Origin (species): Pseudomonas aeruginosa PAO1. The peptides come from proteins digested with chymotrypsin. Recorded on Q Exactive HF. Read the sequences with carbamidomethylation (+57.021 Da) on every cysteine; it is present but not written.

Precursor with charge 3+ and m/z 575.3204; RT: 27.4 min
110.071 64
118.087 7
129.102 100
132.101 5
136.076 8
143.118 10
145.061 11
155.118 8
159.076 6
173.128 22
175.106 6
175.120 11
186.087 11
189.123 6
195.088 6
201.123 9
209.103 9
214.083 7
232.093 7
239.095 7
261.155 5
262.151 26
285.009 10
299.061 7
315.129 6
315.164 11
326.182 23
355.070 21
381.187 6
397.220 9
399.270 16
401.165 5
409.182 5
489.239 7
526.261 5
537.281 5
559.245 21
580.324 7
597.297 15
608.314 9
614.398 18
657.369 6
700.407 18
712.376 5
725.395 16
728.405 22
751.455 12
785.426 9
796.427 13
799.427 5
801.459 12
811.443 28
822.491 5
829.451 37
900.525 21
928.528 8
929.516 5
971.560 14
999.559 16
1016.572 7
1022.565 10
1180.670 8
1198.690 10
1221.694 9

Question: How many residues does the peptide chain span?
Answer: Peptide length = 18 residues.

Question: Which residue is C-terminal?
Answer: L/I (leucine or isoleucine).

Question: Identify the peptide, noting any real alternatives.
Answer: VGLRSGSATVAKAEAHGL
How sure: 99%

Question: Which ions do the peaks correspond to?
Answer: Imm-H 110.071, a2 129.102, y1 132.101, int(SG) 145.061, int(SA) 159.076, int(TV-CO) 173.128, y2 189.123, int(HG) 195.088, int(TV) 201.123, int(AH) 209.103, int(SGS-H2O) 214.083, int(SGS) 232.093, y3 326.182, y4 397.220, int(AEAH) 409.182, y5 526.261, y6 597.297, b7 657.369, a8 700.407, y7 725.395, b8 728.405, y8 796.427, a9 801.459, b9-H2O 811.443, b9 829.451, a10 900.525, b10 928.528, a11 971.560, b11 999.559, b13-H2O 1180.670, b13 1198.690

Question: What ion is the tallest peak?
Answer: That peak, m/z 129.102, is a2: the first 2 residues (VG), charge 1+, minus CO.

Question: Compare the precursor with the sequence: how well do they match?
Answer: theoretical_mz=575.3198; error=+1.0 ppm.

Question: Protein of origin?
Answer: Ketol-acid reductoisomerase (NADP(+)) (ilvC, Q9HVA2), residues 44 to 61.

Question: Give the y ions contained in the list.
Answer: y1, y2, y3, y4, y5, y6, y7 and y8.